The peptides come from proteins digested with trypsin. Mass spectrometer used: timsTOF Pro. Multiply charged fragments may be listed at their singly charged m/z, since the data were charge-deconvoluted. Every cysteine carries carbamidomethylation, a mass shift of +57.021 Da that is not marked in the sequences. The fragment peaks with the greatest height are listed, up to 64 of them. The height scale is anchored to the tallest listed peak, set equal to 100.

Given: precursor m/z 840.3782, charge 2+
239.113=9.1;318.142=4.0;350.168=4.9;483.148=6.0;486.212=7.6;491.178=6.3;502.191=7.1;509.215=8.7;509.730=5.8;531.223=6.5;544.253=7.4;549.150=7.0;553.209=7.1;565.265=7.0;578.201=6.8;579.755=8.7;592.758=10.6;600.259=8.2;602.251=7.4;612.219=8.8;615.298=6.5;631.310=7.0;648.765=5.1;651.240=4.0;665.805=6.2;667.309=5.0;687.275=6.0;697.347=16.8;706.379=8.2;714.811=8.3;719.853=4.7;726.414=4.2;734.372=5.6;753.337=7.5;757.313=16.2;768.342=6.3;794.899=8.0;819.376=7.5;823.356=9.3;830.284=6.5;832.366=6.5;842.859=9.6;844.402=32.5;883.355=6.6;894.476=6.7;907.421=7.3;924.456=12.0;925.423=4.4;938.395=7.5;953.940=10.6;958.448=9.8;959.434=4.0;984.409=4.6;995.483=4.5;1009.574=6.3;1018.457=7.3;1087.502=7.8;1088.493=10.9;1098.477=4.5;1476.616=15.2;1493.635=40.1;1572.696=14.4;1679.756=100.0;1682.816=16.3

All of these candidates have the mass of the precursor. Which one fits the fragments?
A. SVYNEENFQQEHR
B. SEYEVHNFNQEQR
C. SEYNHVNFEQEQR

A
A count of matched b and y ions gives 8 for A, 0 for B and 0 for C.

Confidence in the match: 99%
Marked peaks:
- 350.17: b3
- 544.25: y8++
- 600.26: y9-NH3++
- 665.81: y10++
- 697.35: y5
- 844.40: y6
- 958.45: y7
- 1087.50: y8
- 1476.62: y11-NH3
- 1493.64: y11
- 1679.76: precursor